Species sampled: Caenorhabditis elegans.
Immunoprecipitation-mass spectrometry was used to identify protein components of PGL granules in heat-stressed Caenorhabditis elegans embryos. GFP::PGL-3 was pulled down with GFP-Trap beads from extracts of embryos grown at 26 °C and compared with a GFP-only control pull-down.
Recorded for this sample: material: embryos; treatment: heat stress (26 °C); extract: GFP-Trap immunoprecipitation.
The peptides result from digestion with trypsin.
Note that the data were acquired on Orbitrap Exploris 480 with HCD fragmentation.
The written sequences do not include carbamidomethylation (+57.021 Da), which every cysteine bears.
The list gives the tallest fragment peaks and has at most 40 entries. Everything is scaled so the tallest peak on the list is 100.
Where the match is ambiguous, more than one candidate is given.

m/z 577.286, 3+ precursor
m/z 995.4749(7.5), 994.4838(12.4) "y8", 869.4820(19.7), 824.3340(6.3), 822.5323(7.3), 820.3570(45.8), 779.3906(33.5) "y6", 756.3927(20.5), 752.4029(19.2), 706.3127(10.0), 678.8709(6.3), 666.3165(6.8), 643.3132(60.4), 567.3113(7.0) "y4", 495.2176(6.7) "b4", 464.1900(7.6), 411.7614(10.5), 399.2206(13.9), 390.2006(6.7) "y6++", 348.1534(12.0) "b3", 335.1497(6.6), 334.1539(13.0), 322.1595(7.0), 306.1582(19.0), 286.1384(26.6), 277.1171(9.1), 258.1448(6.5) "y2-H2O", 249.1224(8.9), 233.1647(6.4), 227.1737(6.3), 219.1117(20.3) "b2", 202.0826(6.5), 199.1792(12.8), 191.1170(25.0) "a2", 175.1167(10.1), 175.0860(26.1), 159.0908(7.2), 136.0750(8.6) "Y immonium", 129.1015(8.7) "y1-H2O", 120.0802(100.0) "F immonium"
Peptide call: FAEFLQSQPDYKEK
Confidence: 90%
Theoretical neutral mass: 1728.8359 Da
Intensity explained: 38%
Source protein: ADP-ribosylation factor GTPase-activating protein 1 (CELE_K02B12.7, P90904)
Order not fixed by the main ion series: F1-A2, L5-Q6, S7-Q8, P9-D10, Y11-K14